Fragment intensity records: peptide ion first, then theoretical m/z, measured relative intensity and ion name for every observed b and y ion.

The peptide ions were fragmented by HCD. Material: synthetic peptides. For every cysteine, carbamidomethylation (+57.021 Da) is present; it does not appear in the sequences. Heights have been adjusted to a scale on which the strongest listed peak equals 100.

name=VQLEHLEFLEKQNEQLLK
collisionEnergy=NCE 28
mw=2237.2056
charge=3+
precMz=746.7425
m/z, Relative [%], assignment
147.113, 20, y1
228.134, 73, b2
260.197, 17, y2
341.218, 13, b3
373.281, 7, y3
425.227, 3, b7^2+
436.745, 3, y7^2+
470.261, 5, b4
498.761, 3, b8^2+
500.793, 14, y8^2+
501.340, 4, y4
565.314, 6, y9^2+
607.320, 8, b5
621.856, 4, y10^2+
630.382, 5, y5
695.390, 11, y11^2+
720.404, 8, b6
744.425, 16, y6
747.901, 5, b12^2+
759.912, 10, y12^2+
804.923, 2, b13^2+
816.454, 15, y13^2+
849.446, 14, b7
869.444, 5, b14^2+
872.484, 24, y7
884.983, 40, y14^2+
933.473, 13, b15^2+
949.505, 35, y15^2+
990.015, 8, b16^2+
996.515, 14, b8
1000.579, 14, y8
1006.047, 100, y16^2+
1046.557, 4, b17^2+
1070.076, 6, y17^2+
1109.599, 11, b9
1129.621, 11, y9
1238.642, 13, b10
1242.705, 4, y10
1366.737, 2, b11
1389.774, 3, y11
1518.816, 3, y12

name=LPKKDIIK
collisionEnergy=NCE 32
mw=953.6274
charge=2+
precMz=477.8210
m/z, Relative [%], assignment
147.113, 20, y1
211.144, 7, b2
260.197, 4, y2
348.226, 9, b6^2+
372.753, 6, y6^2+
373.281, 2, y3
421.279, 100, y7^2+
488.308, 6, y4
582.361, 9, b5
616.403, 16, y5
695.445, 24, b6
744.498, 26, y6
808.529, 7, b7
841.551, 29, y7

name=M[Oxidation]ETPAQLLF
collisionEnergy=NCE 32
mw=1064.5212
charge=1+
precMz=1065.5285
m/z, Relative [%], assignment
166.086, 4, y1
277.085, 100, b2
279.170, 6, y2
378.133, 97, b3
475.186, 5, b4
520.313, 6, y4
546.223, 23, b5
674.281, 22, b6
688.403, 27, y6
787.365, 28, b7
789.451, 4, y7
900.450, 5, b8

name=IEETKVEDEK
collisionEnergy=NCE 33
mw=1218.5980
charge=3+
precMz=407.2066
m/z, Relative [%], assignment
147.113, 91, y1
243.134, 22, b2
276.155, 100, y2
374.198, 10, y6^2+
391.182, 33, y3
424.722, 14, y7^2+
489.243, 7, y8^2+
520.225, 51, y4
553.764, 10, y9^2+
619.293, 88, y5
747.388, 26, y6
848.436, 30, y7
977.479, 4, y8

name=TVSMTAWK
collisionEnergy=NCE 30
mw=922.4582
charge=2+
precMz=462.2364
m/z, Relative [%], assignment
147.113, 5, y1
201.123, 24, b2
288.155, 2, b3
333.192, 23, y2
404.229, 9, y3
505.277, 12, y4
636.317, 6, y5
723.349, 100, y6
822.418, 4, y7

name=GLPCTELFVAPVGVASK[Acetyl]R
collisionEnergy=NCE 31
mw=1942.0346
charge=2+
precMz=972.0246
m/z, Relative [%], assignment
175.119, 4, y1
268.166, 1, b3
432.257, 4, y3
503.294, 9, y4
602.362, 1, y5
658.286, 4, b6
659.383, 8, y6
771.371, 4, b7
855.505, 96, y8
886.972, 8, y16^2+
918.439, 8, b8
926.542, 100, y9
1017.507, 2, b9
1025.610, 66, y10
1172.679, 73, y11
1285.763, 26, y12
1414.805, 15, y13
1515.853, 11, y14
1675.884, 2, y15

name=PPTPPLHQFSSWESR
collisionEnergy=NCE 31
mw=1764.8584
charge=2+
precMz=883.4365
m/z, Relative [%], assignment
175.119, 3, y1
195.113, 4, b2
262.151, 11, y2
296.160, 13, b3
582.265, 4, y9^2+
603.350, 2, b6
664.305, 2, y5
687.333, 8, y11^2+
735.860, 100, y12^2+
740.409, 2, b7
751.337, 3, y6
786.384, 7, y13^2+
834.910, 9, y14^2+
898.405, 7, y7
1026.464, 9, y8
1163.523, 9, y9
1276.607, 3, y10
1373.660, 8, y11
1470.712, 12, y12
1504.722, 2, b13
1571.760, 3, y13

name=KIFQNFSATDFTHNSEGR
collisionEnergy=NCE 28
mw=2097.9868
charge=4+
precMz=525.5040
m/z, Relative [%], assignment
175.119, 2, y1
232.140, 9, y2
242.186, 4, b2
259.160, 2, b4^2+
316.182, 5, b5^2+
350.162, 7, y6^2+
361.183, 2, y3
388.507, 3, y10^3+
389.255, 7, b3
389.716, 4, b6^2+
400.686, 9, y7^2+
412.186, 2, y11^3+
433.232, 7, b7^2+
448.215, 7, y4
474.220, 22, y8^2+
517.313, 10, b4
519.274, 4, b9^2+
531.734, 34, y9^2+
562.258, 16, y5
582.257, 68, y10^2+
617.776, 75, y11^2+
631.356, 38, b5
661.292, 100, y12^2+
699.317, 16, y6
734.826, 6, y13^2+
778.425, 10, b6
791.848, 1, y14^2+
800.365, 14, y7
865.457, 4, b7
936.494, 4, b8
947.433, 5, y8
1062.460, 4, y9

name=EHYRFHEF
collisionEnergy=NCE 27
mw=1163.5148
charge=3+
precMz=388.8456
m/z, Relative [%], assignment
166.086, 100, y1
267.109, 10, b2
367.174, 5, b5^2+
368.182, 6, y5^2+
435.704, 16, b6^2+
449.714, 25, y6^2+
500.225, 36, b7^2+
518.243, 11, y7^2+
733.342, 8, b5

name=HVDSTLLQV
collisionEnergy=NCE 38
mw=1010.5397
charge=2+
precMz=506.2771
m/z, Relative [%], assignment
118.086, 26, y1
237.135, 73, b2
246.145, 16, y2
352.162, 35, b3
439.194, 13, b4
540.241, 50, b5
653.325, 100, b6
766.409, 17, b7

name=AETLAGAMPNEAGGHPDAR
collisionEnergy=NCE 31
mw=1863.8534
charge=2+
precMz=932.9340
m/z, Relative [%], assignment
175.119, 3, y1
201.087, 15, b2
246.156, 37, y2
302.135, 25, b3
361.183, 1, y3
415.219, 5, b4
458.236, 19, y4
486.256, 3, b5
543.277, 4, b6
560.760, 13, y11^2+
595.295, 4, y5
614.314, 9, b7
626.280, 4, y12^2+
652.316, 5, y6
690.310, 2, y14^2+
709.338, 11, y7
725.828, 3, y15^2+
745.355, 3, b8
780.375, 14, y8
782.370, 1, y16^2+
909.417, 5, y9
1023.460, 5, y10
1120.513, 100, y11
1251.553, 25, y12
1322.591, 8, y13
1379.612, 34, y14
1407.632, 2, b15
1450.649, 18, y15
1563.733, 2, y16
1619.712, 1, b17

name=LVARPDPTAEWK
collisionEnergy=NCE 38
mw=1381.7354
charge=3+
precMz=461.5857
m/z, Relative [%], assignment
147.113, 68, y1
213.160, 21, b2
333.192, 100, y2
366.190, 4, y6^2+
462.235, 9, y3
533.272, 16, y4
585.799, 24, y10^2+
634.320, 12, y5
635.333, 17, y11^2+
652.378, 36, b6
731.372, 33, y6
943.452, 6, y8

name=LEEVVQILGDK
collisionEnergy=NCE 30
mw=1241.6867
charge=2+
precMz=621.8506
m/z, Relative [%], assignment
147.113, 5, y1
243.134, 95, b2
262.140, 4, y2
319.161, 29, y3
372.177, 46, b3
386.732, 4, y7^2+
432.245, 29, y4
471.245, 16, b4
545.329, 22, y5
570.313, 5, b5
673.388, 38, y6
698.372, 4, b6
772.456, 72, y7
811.456, 4, b7
871.525, 42, y8
1000.567, 100, y9
1129.610, 19, y10

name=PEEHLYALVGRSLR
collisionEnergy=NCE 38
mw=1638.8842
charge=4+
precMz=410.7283
m/z, Relative [%], assignment
175.119, 36, y1
227.103, 15, b2
247.106, 11, b4^2+
288.203, 3, y2
294.682, 5, y5^2+
303.648, 2, b5^2+
344.217, 14, y6^2+
356.145, 20, b3
375.235, 11, y3
385.179, 2, b6^2+
400.759, 25, y7^2+
420.698, 1, b7^2+
428.923, 9, y11^3+
436.277, 76, y8^2+
493.204, 31, b4
517.809, 100, y9^2+
531.336, 5, y4
574.351, 46, y10^2+
588.358, 5, y5
606.288, 6, b5
642.880, 6, y11^2+
687.426, 4, y6
800.510, 2, y7
871.547, 2, y8
1034.611, 1, y9